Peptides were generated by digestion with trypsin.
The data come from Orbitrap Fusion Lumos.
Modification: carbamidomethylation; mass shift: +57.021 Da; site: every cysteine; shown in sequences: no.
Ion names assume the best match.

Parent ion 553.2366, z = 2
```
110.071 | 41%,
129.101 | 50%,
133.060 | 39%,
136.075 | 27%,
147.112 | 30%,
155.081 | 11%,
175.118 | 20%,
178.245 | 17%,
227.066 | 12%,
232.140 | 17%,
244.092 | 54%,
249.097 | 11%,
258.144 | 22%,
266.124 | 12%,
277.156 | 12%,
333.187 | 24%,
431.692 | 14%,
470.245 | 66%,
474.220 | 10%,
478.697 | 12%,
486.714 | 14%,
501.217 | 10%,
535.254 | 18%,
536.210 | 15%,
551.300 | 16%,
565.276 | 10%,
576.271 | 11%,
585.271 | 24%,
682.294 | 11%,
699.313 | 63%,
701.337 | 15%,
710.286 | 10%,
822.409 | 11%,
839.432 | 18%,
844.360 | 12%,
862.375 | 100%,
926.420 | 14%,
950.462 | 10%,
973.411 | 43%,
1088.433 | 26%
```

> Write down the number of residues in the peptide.
9 residues long.

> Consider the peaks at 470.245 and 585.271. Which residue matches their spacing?
It works out to 115.026, which fits aspartate (D) (residue mass 115.027).

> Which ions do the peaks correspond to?
y7 862.375; y4 470.245; y6 699.313; b2 244.092; y8-17 973.411; immonium H 110.071; immonium Y 136.075; y3 333.187; y5 585.271; y1 175.118; y2 232.140; y8-18^2 486.714; y7^2 431.692; y7-18 844.360; b2-17 227.066; y6-17 682.294

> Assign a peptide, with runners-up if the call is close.
* DQYNDHTGR (confident)

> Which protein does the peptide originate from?
Uncharacterized protein (g.16032, A0A1B6H2X9, Cuerna arida), residues 111 to 119.

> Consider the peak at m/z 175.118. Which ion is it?
The ion y1 gives the peak at m/z 175.118; it corresponds to the last residue (R), charge 1+.